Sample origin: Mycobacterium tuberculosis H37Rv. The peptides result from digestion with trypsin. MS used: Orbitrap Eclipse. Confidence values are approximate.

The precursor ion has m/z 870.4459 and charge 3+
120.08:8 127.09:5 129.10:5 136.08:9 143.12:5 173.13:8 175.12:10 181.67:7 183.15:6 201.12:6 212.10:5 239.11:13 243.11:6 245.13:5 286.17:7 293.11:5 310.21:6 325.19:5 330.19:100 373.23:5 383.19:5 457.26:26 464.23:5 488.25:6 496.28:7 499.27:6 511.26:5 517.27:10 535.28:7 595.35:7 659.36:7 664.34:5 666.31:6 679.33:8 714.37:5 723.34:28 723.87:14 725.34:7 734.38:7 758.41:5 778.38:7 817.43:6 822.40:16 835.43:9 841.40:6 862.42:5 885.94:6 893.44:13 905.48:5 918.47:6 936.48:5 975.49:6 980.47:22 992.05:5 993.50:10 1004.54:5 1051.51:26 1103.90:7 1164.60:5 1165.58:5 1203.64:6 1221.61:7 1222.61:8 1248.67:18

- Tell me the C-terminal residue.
  Arginine, i.e. R.

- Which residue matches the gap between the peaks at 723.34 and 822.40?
  The spacing of 99.06 matches valine (V), whose residue mass is 99.07.

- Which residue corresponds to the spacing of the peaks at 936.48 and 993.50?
  Gap of 57.02 observed, consistent with residue mass 57.02 for glycine (G).

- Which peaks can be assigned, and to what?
  175.12: y1
464.23: y4
535.28: y5
666.31: y6
723.34: y7
822.40: y8
893.44: y9
980.47: y10
1051.51: y11
1164.60: y12
1221.61: y13
239.11: b2
734.38: b7
835.43: b8
936.48: b9
993.50: b10
1203.64: b12
245.13: y2-NH3
817.43: b8-H2O
918.47: b9-H2O
975.49: b10-H2O
488.25: b10-H2O^2
714.37: b15-H2O^2
885.94: b19-NH3^2
1165.58: b25-H2O^2
243.11: int GQG
325.19: int GPLG
383.19: int PGVE
496.28: int PGVEI
1222.61: y13 13C

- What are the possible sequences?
  HTPGVEITTGPLGQGLASAVGMAMASR
ID confidence: high, 99%

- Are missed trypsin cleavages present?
  It has none.

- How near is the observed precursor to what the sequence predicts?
  +2.2 ppm, based on a calculated m/z of 870.4440.

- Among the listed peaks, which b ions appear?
  b2, b7, b8, b9, b10 and b12.